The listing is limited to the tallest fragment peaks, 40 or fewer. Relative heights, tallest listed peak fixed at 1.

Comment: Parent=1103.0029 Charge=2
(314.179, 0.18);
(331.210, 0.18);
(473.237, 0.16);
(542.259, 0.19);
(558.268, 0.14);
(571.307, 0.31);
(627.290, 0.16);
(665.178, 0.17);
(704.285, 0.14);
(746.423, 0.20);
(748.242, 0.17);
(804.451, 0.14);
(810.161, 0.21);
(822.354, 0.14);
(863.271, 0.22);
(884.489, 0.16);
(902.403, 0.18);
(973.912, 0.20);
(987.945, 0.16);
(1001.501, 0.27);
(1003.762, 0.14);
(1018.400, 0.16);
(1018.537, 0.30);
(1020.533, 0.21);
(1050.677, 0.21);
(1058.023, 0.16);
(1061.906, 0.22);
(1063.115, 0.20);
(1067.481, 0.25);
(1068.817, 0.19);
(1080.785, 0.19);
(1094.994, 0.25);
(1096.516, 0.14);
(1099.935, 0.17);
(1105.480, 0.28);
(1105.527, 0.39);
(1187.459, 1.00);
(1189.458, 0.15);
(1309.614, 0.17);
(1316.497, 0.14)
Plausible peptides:
- FLLSQGVC(cam)IPVQDC(cam)GC(cam)THN: possible, 60%
Measured neutral mass: 2203.991 Da
Marked peaks: 748.242 = y6, 863.271 = y7, 1187.459 = y10, 1018.537 = b9, 1001.501 = b9-NH3

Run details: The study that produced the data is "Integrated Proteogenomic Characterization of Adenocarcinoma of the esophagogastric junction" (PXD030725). Source species: Homo sapiens. Sample details: material: esophagogastric junction tissue. The enzyme used for digestion was trypsin. Acquisition was done on autoflex.